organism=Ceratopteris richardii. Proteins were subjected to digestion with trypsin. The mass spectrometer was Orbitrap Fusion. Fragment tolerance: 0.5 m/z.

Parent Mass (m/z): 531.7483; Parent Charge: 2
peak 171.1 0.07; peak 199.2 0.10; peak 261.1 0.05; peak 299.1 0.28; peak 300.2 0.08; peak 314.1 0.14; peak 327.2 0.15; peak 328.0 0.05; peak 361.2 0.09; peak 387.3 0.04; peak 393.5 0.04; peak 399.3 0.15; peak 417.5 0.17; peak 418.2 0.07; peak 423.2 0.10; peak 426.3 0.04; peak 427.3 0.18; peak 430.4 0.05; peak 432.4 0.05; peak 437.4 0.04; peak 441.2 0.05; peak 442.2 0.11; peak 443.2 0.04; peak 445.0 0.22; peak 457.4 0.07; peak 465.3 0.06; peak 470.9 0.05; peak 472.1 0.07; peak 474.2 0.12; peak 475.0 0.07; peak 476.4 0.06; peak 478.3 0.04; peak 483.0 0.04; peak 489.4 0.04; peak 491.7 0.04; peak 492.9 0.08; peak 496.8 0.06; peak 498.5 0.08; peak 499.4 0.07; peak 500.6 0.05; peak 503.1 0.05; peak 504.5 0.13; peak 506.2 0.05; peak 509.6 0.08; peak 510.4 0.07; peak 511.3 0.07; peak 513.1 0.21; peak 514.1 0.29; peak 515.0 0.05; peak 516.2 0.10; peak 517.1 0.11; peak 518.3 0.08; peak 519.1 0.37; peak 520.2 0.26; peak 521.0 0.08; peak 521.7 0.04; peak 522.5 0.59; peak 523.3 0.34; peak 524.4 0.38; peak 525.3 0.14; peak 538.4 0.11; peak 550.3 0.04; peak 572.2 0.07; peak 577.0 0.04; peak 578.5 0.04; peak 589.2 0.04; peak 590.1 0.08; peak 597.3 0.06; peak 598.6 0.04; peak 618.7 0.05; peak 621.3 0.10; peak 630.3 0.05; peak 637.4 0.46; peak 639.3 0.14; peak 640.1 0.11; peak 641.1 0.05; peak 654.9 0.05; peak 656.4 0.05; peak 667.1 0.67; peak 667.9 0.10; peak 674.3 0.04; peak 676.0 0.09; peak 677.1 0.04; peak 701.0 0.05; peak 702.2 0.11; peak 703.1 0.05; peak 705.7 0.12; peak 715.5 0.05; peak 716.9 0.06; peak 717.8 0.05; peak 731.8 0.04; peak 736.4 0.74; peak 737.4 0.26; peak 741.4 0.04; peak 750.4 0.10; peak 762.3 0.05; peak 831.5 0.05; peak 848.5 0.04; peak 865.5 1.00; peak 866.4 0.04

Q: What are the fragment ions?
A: [(361.2, "y3"), (474.2, "y4"), (621.3, "y5"), (736.4, "y6"), (327.2, "b2"), (442.2, "b3"), (589.2, "b4"), (702.2, "b5"), (831.5, "b6"), (299.1, "a2"), (522.5, "precursor-H2O 2+"), (443.2, "b3 13C"), (703.1, "b5 13C"), (737.4, "y6 13C")]

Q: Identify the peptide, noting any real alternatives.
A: YYDFLEGR
Confidence: 0.95

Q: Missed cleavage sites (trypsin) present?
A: No missed sites.

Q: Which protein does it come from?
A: peptidylprolyl isomerase (KP509_04G043700, A0A8T2UYR8), residues 110 to 117.

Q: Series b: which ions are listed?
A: b2, b3, b4, b5 and b6.

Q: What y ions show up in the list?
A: y3, y4, y5 and y6.